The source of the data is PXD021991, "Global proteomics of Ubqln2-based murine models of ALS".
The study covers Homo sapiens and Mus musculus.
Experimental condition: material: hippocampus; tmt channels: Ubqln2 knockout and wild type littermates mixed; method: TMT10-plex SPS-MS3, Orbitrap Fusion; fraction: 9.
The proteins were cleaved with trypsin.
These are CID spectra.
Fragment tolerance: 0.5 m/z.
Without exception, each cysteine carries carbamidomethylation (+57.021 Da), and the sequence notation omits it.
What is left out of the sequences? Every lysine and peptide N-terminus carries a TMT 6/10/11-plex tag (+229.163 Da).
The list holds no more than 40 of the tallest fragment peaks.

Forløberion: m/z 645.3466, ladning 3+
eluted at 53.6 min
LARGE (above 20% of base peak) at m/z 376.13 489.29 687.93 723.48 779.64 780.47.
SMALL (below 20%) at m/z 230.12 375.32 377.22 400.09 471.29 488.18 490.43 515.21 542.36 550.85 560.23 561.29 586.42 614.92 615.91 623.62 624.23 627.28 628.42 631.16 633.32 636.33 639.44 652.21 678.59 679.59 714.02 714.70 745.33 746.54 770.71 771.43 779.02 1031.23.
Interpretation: AVSEEGNDSAGGAALK, 99%
PTMs: only the fixed ones; Chemical formula: C75[13C]8H138N20[15N]2O30; Explained intensity: 76%; Backbone bonds with an ion: 8 of 15; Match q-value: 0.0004; Stretches of unproven order: A1-V2, S3-D8, S9-A10
Identified fragments:
- y1+, 376.13
- y2+, 489.29
- y3+, 560.23
- y6+, 745.33
- b2+, 400.09
- b8+, 1031.23
- b11++, 623.62
- b12++, 652.21
- b13++, 687.93
- b14++, 723.48
- b15++, 779.64
- y2-H2O+, 471.29
- y3-H2O+, 542.36
- b15-H2O++, 770.71
- y11-H2O++ or b10-H2O++, 586.42
- y1+ isotope, 377.22
- y2+ isotope, 490.43
- y3+ isotope, 561.29